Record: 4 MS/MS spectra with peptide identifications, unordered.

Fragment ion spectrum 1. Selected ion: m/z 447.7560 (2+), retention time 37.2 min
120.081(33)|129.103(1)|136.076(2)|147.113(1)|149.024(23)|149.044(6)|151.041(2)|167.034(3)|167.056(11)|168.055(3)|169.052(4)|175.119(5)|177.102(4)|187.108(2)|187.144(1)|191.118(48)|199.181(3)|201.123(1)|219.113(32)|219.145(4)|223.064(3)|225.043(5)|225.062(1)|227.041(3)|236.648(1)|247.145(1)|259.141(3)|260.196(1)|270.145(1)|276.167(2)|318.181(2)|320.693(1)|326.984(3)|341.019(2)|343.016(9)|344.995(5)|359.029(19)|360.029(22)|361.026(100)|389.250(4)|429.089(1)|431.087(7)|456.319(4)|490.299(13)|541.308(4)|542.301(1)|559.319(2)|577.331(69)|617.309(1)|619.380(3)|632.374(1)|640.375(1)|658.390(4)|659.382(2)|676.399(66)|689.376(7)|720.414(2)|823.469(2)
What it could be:
1. AFVSTLTR: 99%
Formula: C40H67N11O12; Cleavages seen: 7 of 7; Protein: Fatty acid synthase (FASN, P49327); Protein's organism: Homo sapiens; Measured neutral mass: 893.497 Da
Interpreted peaks:
  577.33 y5
  676.40 y6
  191.12 a2
  120.08 imm F
  219.11 b2
  490.30 y4
  175.12 y1
  389.25 y3
  658.39 y6-H2O
  259.14 y2-NH3
  276.17 y2
  318.18 b3
  187.11 internal VS
  559.32 y5-H2O
  823.47 y7
  236.65 y4-H2O++
  247.15 internal FV

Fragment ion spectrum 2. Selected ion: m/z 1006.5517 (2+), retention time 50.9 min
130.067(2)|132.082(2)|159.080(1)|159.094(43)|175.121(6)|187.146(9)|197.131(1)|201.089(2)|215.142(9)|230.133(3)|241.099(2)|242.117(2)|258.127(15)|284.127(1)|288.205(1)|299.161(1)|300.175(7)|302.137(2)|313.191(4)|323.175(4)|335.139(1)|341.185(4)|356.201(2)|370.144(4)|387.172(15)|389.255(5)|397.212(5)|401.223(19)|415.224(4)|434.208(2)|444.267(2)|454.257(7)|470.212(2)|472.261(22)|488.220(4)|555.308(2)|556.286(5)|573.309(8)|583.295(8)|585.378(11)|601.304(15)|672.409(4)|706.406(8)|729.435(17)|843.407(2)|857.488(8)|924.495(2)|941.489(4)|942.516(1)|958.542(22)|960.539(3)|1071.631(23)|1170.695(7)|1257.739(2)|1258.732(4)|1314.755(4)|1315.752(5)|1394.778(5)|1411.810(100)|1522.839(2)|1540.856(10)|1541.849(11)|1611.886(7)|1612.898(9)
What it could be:
1. TLWAEPGSVITQGSPVTLR: 99%
Formula: C90H146N24O28; Cleavages seen: 16 of 18; Measured neutral mass: 2011.089 Da
Interpreted peaks:
  1411.81 y14
  159.09 imm W
  1071.63 y10
  958.54 y9
  472.26 b4
  401.22 b3
  729.44 y7
  258.13 internal WA
  387.17 internal WAE
  601.30 b5
  585.38 y5
  1541.85 y15 13C
  1540.86 y15
  187.15 a2
  215.14 b2
  1612.90 y16 13C
  857.49 y8
  583.30 b5-H2O
  573.31 a5
  706.41 y14++
  1170.70 y11
  1611.89 y16
  300.18 internal LW
  175.12 y1
  389.26 y3
  1315.75 y13 13C
  1394.78 y14-NH3
  672.41 y6
  1314.76 y13
  941.49 b9
  341.19 internal PGSV
  230.13 internal WA-CO
  242.12 internal PGS
  201.09 internal AE
  1257.74 y12
  1522.84 y15-H2O
  444.27 a4
  284.13 internal EPG
  197.13 b2-H2O
  288.21 y2

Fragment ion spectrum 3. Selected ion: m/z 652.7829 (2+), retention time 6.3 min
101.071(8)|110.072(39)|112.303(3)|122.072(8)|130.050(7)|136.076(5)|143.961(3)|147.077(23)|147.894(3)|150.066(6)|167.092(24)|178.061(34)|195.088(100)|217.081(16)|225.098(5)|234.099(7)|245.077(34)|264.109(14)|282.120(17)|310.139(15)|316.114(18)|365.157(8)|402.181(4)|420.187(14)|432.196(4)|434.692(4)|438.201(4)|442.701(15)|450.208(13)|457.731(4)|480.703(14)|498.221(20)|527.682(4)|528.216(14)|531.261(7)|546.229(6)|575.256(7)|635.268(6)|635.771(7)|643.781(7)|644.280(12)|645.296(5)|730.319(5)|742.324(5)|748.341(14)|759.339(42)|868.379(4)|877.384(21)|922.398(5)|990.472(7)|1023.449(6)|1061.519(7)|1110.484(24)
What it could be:
1. GHSTYPSHQYQ: 90%
Formula: C57H77N17O19; Cleavages seen: 8 of 10; Protein: Flavin reductase (NADPH) (BLVRB, P30043); Protein's organism: Homo sapiens; Measured neutral mass: 1303.551 Da
Interpreted peaks:
  195.09 b2
  759.34 y6
  110.07 imm H
  1110.48 y9
  167.09 a2
  147.08 y1
  498.22 b9++
  282.12 b3
  310.14 y2
  528.22 b5-H2O
  420.19 y3-H2O
  264.11 b3-H2O
  450.21 internal PSHQ
  644.28 prec-NH3++
  365.16 b4-H2O
  101.07 imm Q
  643.78 prec-H2O++
  130.05 y1-NH3
  575.26 y4
  1023.45 y8
  546.23 b5
  742.32 y6-NH3
  922.40 y7
  730.32 b7
  136.08 imm Y
  225.10 internal HS
  438.20 y3

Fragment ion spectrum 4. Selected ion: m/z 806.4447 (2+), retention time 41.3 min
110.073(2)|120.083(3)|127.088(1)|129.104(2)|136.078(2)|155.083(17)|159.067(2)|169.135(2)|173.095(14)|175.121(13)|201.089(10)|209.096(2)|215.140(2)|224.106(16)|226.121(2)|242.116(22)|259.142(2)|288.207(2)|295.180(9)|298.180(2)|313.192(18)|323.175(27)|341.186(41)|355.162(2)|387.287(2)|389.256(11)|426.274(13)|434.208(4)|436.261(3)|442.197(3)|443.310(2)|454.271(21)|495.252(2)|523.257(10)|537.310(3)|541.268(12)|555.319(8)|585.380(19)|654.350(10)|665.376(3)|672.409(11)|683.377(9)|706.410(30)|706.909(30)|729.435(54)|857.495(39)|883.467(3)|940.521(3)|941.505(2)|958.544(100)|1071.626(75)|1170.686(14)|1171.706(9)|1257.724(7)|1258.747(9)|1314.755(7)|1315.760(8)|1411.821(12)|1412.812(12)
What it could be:
1. AEPGSVITQGSPVTLR: 99%
Formula: C69H118N20O24; Cleavages seen: 13 of 15; Measured neutral mass: 1610.875 Da
Interpreted peaks:
  958.54 y9
  1071.63 y10
  729.44 y7
  341.19 internal PGSV
  857.50 y8
  706.91 y14++ 13C
  706.41 y14++
  242.12 internal PGS
  454.27 internal PGSVI
  585.38 y5
  155.08 internal PG
  224.11 internal PGS-H2O
  173.10 a2
  1170.69 y11
  175.12 y1
  541.27 b6
  1411.82 y14
  672.41 y6
  389.26 y3
  654.35 b7
  201.09 b2
  523.26 b6-H2O
  1315.76 y13 13C
  555.32 internal PGSVIT
  1257.72 y12
  1314.76 y13
  940.52 y9-H2O
  442.20 b5
  883.47 b9
  941.51 y9-NH3
  288.21 y2
  355.16 b4
  215.14 internal IT
  298.18 internal PVT
  127.09 internal PG-CO

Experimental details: The sample originates from Homo sapiens. Peptide fragmentation: HCD.